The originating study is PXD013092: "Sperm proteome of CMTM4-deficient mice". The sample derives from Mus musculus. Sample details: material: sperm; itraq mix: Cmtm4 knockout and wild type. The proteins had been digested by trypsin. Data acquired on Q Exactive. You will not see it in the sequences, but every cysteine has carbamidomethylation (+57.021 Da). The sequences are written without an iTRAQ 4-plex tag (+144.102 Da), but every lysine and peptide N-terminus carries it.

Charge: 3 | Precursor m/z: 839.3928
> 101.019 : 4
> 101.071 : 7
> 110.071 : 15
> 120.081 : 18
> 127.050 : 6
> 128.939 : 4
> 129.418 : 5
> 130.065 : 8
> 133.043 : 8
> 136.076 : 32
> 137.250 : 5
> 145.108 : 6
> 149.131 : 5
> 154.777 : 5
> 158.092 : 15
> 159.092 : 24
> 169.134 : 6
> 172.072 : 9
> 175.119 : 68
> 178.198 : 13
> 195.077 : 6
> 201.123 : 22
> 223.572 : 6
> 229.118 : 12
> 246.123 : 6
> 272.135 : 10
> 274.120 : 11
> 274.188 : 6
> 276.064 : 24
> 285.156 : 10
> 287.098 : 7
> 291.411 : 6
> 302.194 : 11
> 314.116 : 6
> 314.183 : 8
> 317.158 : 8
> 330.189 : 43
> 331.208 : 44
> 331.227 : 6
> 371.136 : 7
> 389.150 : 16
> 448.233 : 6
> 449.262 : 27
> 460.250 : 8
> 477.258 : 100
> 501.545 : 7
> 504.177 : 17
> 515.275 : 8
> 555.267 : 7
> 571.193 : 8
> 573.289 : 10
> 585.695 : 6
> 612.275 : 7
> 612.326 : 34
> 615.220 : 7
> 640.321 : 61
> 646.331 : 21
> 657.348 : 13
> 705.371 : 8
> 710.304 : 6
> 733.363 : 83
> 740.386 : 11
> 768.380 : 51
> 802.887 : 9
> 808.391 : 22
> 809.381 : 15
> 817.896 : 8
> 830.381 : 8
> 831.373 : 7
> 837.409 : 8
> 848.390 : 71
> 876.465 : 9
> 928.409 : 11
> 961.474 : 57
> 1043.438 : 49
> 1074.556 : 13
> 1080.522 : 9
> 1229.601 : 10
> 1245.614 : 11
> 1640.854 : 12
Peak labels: [(175.119, "y1 +R"), (274.188, "y2 +V"), (331.208, "y3 +G"), (460.250, "y4 +E"), (646.331, "y5 +W"), (733.363, "y6 +S"), (848.390, "y7 +D"), (961.474, "y8 +L"), (1074.556, "y9 +L"), (1245.614, "y11 +GN"), (330.189, "b2 +GQ"), (477.258, "b3 +F"), (640.321, "b4 +Y"), (768.380, "b5 +Q"), (928.409, "b6 +C"), (1043.438, "b7 +D"), (158.092, "y1-NH3"), (314.183, "y3-NH3"), (830.381, "y7-H2O"), (302.194, "a2"), (449.262, "a3"), (612.326, "a4"), (740.386, "a5"), (172.072, "int GN"), (201.123, "int DL-CO"), (229.118, "int DL"), (246.123, "int SW-CO"), (274.120, "int SW"), (276.064, "int CD"), (285.156, "int GNL"), (287.098, "int DGN"), (389.150, "int CDL"), (504.177, "int CDLD"), (101.071, "imm(Q)"), (120.081, "imm(F)"), (133.043, "imm(C(cam))"), (136.076, "imm(Y)"), (159.092, "imm(W)"), (145.108, "intact tag")]
Suggested sequence: GQFYQCDLDGNLLDSWEGVR (high)
Molecular formula: C107[13C]3H162N29[15N]O36S
Explained intensity: 76%
Backbone bonds with an ion: 16 of 19
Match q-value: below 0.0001
Protein: WD repeat-containing protein 26 (Wdr26, Q8C6G8)
Position in protein: 448-467
Species: Mus musculus
Order not fixed by the main ion series: G1-Q2, L8-D9, G10-N11